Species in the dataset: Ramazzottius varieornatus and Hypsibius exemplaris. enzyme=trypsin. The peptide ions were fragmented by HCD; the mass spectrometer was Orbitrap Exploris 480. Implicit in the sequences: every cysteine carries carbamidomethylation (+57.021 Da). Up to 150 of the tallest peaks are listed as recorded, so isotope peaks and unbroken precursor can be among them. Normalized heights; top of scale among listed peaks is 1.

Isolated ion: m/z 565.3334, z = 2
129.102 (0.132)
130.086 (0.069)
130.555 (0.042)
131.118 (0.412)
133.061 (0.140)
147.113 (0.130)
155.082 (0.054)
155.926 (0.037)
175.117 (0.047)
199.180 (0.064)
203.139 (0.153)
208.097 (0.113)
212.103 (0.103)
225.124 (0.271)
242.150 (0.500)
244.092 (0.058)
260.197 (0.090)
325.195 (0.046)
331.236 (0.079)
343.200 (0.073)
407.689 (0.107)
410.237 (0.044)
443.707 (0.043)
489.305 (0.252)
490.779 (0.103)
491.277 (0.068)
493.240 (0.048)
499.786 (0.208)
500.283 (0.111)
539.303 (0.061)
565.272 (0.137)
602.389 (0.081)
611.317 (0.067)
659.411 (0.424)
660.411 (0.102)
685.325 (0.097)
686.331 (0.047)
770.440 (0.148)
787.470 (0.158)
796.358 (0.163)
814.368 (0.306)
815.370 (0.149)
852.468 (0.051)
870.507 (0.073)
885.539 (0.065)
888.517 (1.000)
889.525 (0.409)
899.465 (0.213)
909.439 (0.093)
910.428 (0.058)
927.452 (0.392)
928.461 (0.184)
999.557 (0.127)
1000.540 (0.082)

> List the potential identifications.
LQTQGLGTALK
Estimated confidence: 0.98
Could also be: none

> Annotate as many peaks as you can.
129.102	y(1)-H2O
130.086	y(1)-NH3
147.113	y(1)
225.124	b(2)-NH3
242.150	b(2)
260.197	y(2)
331.236	y(3)
343.200	b(3)
489.305	y(5)
499.786	y(10)-H2O++
500.283	y(10)-H2O++ isotope
602.389	y(6)
659.411	y(7)
660.411	y(7) isotope
770.440	y(8)-NH3
787.470	y(8)
852.468	b(9)-H2O
870.507	y(9)-H2O
888.517	y(9)
889.525	y(9) isotope
999.557	y(10)-NH3

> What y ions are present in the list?
y1, y2, y3, y5, y6, y7, y8 and y9.

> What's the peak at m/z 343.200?
Ion b(3) is the peak at m/z 343.200: the first 3 residues (LQT), charge 1+.

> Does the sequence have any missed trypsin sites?
Missed sites: 0.